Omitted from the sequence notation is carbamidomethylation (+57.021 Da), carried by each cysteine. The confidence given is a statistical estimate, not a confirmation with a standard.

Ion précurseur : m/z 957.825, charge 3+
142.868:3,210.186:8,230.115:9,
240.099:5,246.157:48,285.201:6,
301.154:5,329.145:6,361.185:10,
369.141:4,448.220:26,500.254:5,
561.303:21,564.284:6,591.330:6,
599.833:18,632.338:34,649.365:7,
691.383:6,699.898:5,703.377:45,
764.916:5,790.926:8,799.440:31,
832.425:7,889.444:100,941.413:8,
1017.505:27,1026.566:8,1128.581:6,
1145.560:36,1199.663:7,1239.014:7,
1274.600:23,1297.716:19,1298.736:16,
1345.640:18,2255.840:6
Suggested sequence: AKCQRAKLEAAVAEAEQQGEAALSDAR
Confidence: fairly high, 90%
Not ruled out: none in contention
Theoretical neutral mass: 2870.4305 Da
Bonds covered: 12 of 26
Protein: Keratin, type II cuticular Hb5 (KRT85, P78386)
Taxon: Homo sapiens
Measured neutral mass: 2870.453 Da
Ion assignments:
y2	246.157
AEQ internal	329.145
y3	361.185
y4	448.220
y10-H2O++	500.254
y5	561.303
y11-H2O++	564.284
y6	632.338
y7	703.377
b15-NH3++	790.926
b15++	799.440
y8	832.425
y9	889.444
y10	1017.505
y11	1145.560
y12	1274.600
y13	1345.640

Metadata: The sample was prepared from Homo sapiens. Ions fragmented via HCD.